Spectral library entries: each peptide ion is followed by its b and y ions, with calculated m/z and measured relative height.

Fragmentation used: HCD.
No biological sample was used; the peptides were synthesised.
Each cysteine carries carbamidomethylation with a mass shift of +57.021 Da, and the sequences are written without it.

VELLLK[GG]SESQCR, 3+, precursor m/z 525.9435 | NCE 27
<pre>
m_z=175.12 rel=6.0 ion=y(1)+
m_z=229.12 rel=94.0 ion=b(2)+
m_z=335.15 rel=14.0 ion=y(2)+
m_z=342.20 rel=35.0 ion=b(3)+
m_z=383.66 rel=4.0 ion=y(6)++
m_z=455.29 rel=11.0 ion=b(4)+
m_z=463.21 rel=12.0 ion=y(3)+
m_z=504.73 rel=65.0 ion=y(7)++
m_z=550.24 rel=49.0 ion=y(4)+
m_z=561.27 rel=97.0 ion=y(8)++
m_z=617.81 rel=60.0 ion=y(9)++
m_z=674.36 rel=94.0 ion=y(10)++
m_z=679.28 rel=27.0 ion=y(5)+
m_z=738.88 rel=25.0 ion=y(11)++
m_z=766.31 rel=100.0 ion=y(6)+
m_z=1008.45 rel=29.0 ion=y(7)+
m_z=1121.54 rel=16.0 ion=y(8)+
</pre>

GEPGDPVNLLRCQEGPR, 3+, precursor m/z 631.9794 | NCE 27
<pre>
m_z=187.07 rel=20.0 ion=b(2)+
m_z=621.82 rel=4.0 ion=y(10)++
m_z=719.88 rel=84.0 ion=y(12)++
m_z=777.40 rel=16.0 ion=y(13)++
m_z=805.91 rel=36.0 ion=y(14)++
m_z=854.43 rel=100.0 ion=y(15)++
</pre>

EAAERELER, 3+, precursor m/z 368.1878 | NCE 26
<pre>
m_z=175.12 rel=11.0 ion=y(1)+
m_z=201.09 rel=3.0 ion=b(2)+
m_z=304.16 rel=10.0 ion=y(2)+
m_z=351.70 rel=28.0 ion=y(5)++
m_z=416.22 rel=50.0 ion=y(6)++
m_z=417.25 rel=6.0 ion=y(3)+
m_z=451.74 rel=100.0 ion=y(7)++
m_z=487.26 rel=22.0 ion=y(8)++
m_z=546.29 rel=4.0 ion=y(4)+
</pre>

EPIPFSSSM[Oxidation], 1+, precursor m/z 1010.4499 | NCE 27
<pre>
m_z=166.05 rel=2.0 ion=y(1)+
m_z=253.09 rel=3.0 ion=y(2)+
m_z=340.12 rel=2.0 ion=y(3)+
m_z=340.19 rel=2.0 ion=b(3)+
m_z=427.15 rel=8.0 ion=y(4)+
m_z=437.24 rel=2.0 ion=b(4)+
m_z=574.22 rel=2.0 ion=y(5)+
m_z=584.31 rel=3.0 ion=b(5)+
m_z=671.27 rel=100.0 ion=y(6)+
m_z=758.37 rel=2.0 ion=b(7)+
m_z=784.35 rel=5.0 ion=y(7)+
m_z=845.40 rel=1.0 ion=b(8)+
m_z=881.41 rel=1.0 ion=y(8)+
</pre>

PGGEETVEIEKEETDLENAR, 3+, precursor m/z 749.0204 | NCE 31
<pre>
m_z=155.08 rel=66.7 ion=b(2)+
m_z=175.12 rel=36.7 ion=y(1)+
m_z=212.10 rel=40.0 ion=b(3)+
m_z=246.16 rel=16.7 ion=y(2)+
m_z=341.15 rel=60.0 ion=b(4)+
m_z=360.20 rel=30.0 ion=y(3)+
m_z=470.19 rel=40.0 ion=b(5)+
m_z=489.24 rel=30.0 ion=y(4)+
m_z=571.24 rel=26.7 ion=b(6)+
m_z=602.33 rel=76.7 ion=y(5)+
m_z=602.79 rel=40.0 ion=y(10)++
m_z=649.81 rel=23.3 ion=b(12)++
m_z=667.32 rel=20.0 ion=y(11)++
m_z=670.30 rel=23.3 ion=b(7)+
m_z=714.33 rel=16.7 ion=b(13)++
m_z=717.35 rel=53.3 ion=y(6)+
m_z=723.86 rel=16.7 ion=y(12)++
m_z=788.38 rel=23.3 ion=y(13)++
m_z=799.35 rel=50.0 ion=b(8)+
m_z=818.40 rel=76.7 ion=y(7)+
m_z=822.37 rel=10.0 ion=b(15)++
m_z=837.91 rel=13.3 ion=y(14)++
m_z=888.44 rel=46.7 ion=y(15)++
m_z=912.43 rel=20.0 ion=b(9)+
m_z=947.44 rel=86.7 ion=y(8)+
m_z=952.96 rel=20.0 ion=y(16)++
m_z=1017.48 rel=10.0 ion=y(17)++
m_z=1041.47 rel=23.3 ion=b(10)+
m_z=1045.99 rel=33.3 ion=y(18)++
m_z=1074.50 rel=96.7 ion=y(19)++
m_z=1076.49 rel=100.0 ion=y(9)+
m_z=1169.57 rel=3.3 ion=b(11)+
m_z=1204.58 rel=40.0 ion=y(10)+
m_z=1333.62 rel=40.0 ion=y(11)+
m_z=1446.71 rel=13.3 ion=y(12)+
m_z=1575.75 rel=13.3 ion=y(13)+
</pre>